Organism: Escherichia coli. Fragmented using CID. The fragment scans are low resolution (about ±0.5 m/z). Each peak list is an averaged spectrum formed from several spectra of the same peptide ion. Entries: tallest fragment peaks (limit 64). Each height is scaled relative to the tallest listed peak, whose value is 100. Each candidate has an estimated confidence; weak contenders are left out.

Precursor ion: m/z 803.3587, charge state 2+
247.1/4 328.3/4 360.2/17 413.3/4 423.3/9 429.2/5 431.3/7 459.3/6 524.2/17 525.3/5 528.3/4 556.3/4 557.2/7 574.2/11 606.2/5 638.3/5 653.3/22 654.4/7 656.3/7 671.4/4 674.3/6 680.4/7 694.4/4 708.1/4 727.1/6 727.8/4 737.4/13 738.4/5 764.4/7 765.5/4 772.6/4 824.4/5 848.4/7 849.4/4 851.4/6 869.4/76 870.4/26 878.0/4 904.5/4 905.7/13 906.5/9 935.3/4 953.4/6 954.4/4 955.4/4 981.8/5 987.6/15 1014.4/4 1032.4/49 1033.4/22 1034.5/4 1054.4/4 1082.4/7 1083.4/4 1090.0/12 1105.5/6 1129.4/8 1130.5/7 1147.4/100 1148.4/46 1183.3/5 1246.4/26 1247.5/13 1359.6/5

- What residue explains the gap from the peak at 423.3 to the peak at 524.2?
  The distance between the peaks is 100.9, which fits the residue mass of threonine (T), 101.0.

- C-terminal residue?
  Arginine, written R.

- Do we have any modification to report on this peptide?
  The answer is no.

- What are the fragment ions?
  423.3 [y3 +FTR], 524.2 [y4 +T], 653.3 [y5 +E], 869.4 [y7 +SE], 1032.4 [y8 +Y], 1147.4 [y9 +D], 1246.4 [y10 +V], 1359.6 [y11 +L], 680.4 [y11 2+], 247.1 [b2 +MD], 360.2 [b3 +L], 459.3 [b4 +V], 574.2 [b5 +D], 737.4 [b6 +Y], 824.4 [b7 +S], 953.4 [b8 +E], 1082.4 [b9 +E], 1183.3 [b10 +T], 764.4 [y6-H2O], 851.4 [y7-H2O], 1014.4 [y8-H2O], 1129.4 [y9-H2O], 556.3 [b5-H2O], 935.3 [b8-H2O], 431.3 [a4], 1054.4 [a9], 525.3 [y4 iso1], 654.4 [y5 iso1], 738.4 [b6 iso1], 765.5 [y6-H2O iso1], 870.4 [y7 iso1], 954.4 [b8 iso1], 1033.4 [y8 iso1], 1083.4 [b9 iso1], 1148.4 [y9 iso1], 1247.5 [y10 iso1]

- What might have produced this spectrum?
  MDLVDYSEETFTR
Estimated confidence: 99%
Alternatives: none

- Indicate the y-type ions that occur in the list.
  y3, y4, y5, y7, y8, y9, y10 and y11.

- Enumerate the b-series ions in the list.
  b2, b3, b4, b5, b6, b7, b8, b9 and b10.

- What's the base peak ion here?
  That peak, m/z 1147.4, is y9: the last 9 residues (DYSEETFTR), charge 1+.